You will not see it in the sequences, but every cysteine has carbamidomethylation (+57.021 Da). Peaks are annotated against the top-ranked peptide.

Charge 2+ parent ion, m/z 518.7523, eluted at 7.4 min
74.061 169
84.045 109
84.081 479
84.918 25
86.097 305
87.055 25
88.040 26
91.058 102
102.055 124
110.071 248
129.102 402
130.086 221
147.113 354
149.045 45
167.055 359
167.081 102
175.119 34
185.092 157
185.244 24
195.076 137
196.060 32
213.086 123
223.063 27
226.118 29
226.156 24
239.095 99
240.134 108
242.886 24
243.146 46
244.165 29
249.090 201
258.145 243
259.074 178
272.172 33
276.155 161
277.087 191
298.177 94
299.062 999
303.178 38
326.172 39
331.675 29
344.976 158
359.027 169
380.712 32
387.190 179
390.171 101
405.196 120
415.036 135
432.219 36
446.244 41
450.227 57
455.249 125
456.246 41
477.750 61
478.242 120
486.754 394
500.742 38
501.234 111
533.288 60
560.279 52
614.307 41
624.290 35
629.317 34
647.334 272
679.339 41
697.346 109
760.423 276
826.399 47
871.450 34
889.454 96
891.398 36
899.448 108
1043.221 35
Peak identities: 84.081 is imm. K-NH3, 129.102 is y(1)-H2O, 486.754 is prec-CH4SO 2+, 147.113 is y(1), 86.097 is imm. L/I, 760.423 is y(6), 647.334 is y(5), 258.145 is y(2)-H2O, 130.086 is y(1)-NH3, 249.090 is a(2), 277.087 is b(2), 387.190 is y(3)-H2O, 259.074 is b(2)-H2O, 276.155 is y(2), 102.055 is imm. E, 213.086 is b(2)-CH4SO, 405.196 is y(3), 84.045 is imm. E-H2O, 697.346 is b(6)-CH4SO, 390.171 is b(3), 889.454 is y(7), 533.288 is y(4), 614.307 is b(5)-H2O, 326.172 is b(3)-CH4SO, 629.317 is y(5)-H2O, 871.450 is y(7)-H2O, 380.712 is y(6) 2+, 87.055 is imm. N
Proposed peptide: M(ox)EINKEEK
How sure: 99%
Competing matches: n/a
Mods: oxidation on M1
Elemental formula: C42H73N11O17S
Monoisotopic mass: 1035.4907 Da
Precursor error: -0.6 ppm
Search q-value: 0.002
Organism: Mytilus edulis
Residues the ladder does not order: none

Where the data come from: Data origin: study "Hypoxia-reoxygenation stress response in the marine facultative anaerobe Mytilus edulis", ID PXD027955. The sample was taken from Mytilus edulis. Conditions of this sample: material: digestive gland mitochondria; extract: phosphoprotein enrichment; treatment: normoxic control. The proteins underwent trypsin digestion. Measured on Q Exactive.